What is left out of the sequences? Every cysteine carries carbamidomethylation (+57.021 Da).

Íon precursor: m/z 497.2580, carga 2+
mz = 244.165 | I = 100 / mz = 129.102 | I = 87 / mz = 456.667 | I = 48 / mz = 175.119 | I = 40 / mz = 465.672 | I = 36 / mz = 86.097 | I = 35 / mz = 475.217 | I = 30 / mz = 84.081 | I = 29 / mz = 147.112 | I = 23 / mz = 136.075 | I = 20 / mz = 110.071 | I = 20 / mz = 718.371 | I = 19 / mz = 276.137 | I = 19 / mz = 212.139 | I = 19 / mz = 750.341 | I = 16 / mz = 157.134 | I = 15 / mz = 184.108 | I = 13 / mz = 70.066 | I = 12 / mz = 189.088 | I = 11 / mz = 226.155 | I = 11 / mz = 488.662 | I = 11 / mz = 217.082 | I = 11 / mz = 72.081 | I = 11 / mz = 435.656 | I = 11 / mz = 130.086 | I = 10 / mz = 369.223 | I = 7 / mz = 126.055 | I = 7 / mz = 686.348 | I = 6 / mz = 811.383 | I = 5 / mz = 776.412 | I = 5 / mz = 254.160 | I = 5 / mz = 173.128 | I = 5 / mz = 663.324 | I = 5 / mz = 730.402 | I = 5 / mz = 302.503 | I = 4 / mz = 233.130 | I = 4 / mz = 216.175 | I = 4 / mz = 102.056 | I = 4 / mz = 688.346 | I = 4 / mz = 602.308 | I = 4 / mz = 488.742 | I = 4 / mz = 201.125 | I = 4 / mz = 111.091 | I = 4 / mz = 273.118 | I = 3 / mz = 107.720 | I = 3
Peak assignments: y_1 +K (147.11), y_2 +P (244.17), y_6 (718.37), b_2 +M(ox)K (276.14), b_6 (750.34), y_1-H2O (129.10), y_1-NH3 (130.09), y_2-H2O (226.16), b_2-CH4SO (212.14), b_6-CH4SO (686.35), precursor-NH3++ (488.74), internal PYVD (475.22), Imm-P (70.07), Imm-V (72.08), Imm-K-NH3 (84.08), Imm-Y (136.08)
Assignment: M(ox)KPYVDPK
ID confidence: 90%
Molecular formula: C45H72N10O13S
Explained intensity: 56%
Cleavages seen: 3 of 7
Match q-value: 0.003
Precursor neutral mass: 992.501 Da

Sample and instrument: The analysed material came from Nasonia vitripennis. The proteins were cleaved with trypsin. The measurements were made on Q Exactive HF.